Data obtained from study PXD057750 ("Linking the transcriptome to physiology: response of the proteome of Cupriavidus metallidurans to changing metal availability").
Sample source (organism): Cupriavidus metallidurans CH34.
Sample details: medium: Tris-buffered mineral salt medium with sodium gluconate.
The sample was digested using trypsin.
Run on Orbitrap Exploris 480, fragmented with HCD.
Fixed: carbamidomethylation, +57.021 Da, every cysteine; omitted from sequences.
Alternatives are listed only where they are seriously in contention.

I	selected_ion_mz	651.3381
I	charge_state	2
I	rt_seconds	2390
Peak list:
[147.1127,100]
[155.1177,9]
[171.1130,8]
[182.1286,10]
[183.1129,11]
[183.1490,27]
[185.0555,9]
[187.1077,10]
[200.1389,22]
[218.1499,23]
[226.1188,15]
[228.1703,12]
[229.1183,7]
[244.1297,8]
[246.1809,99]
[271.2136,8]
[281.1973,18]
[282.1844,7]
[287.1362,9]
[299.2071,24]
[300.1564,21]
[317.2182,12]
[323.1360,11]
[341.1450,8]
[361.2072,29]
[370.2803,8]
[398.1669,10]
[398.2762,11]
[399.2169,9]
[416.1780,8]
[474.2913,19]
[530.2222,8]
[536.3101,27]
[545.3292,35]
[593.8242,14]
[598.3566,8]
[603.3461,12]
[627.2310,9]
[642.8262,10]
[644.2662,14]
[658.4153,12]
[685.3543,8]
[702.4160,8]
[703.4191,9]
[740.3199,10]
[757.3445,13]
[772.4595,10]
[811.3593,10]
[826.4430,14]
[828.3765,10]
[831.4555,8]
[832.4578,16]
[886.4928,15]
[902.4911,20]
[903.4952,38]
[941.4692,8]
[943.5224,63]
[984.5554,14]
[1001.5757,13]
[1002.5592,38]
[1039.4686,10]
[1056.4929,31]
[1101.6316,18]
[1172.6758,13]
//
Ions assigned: y(1) (147.1127), y(2) (246.1809), y(9) (943.5224), y(5) (545.3292), b(10) (1056.4929), y(3) (361.2072), y(10)(2+) (536.3101), internal ALD (300.1564), y(4) (474.2913), y(8) (886.4928), y(11)(2+) (593.8242), b(6) (644.2662), b(7) (757.3445), y(2)-H2O (228.1703), y(6) (658.4153), y(7) (772.4595), b(4)-H2O (398.1669), precursor-NH3(2+) (642.8262), b(10)-NH3 (1039.4686), b(7)-NH3 (740.3199), b(8)-NH3 (811.3593), b(8) (828.3765), b(6)-NH3 (627.2310), b(9) (941.4692), internal DK (244.1297), b(3)-H2O (341.1450), b(4) (416.1780), b(5) (530.2222), internal LD (229.1183)
Interpretation: DDKGNNIALDVK
Est. probability: 99%
Elemental formula: C54H92N16O21
Monoisotopic mass: 1300.6623 Da
Error: -0.5 ppm
Bond coverage: 11 of 11
Protein match: Co-chaperonin GroES (groES, Q1LQS5)
Protein positions: 49-60
Organism: Cupriavidus metallidurans
Residues whose order the peaks leave open: none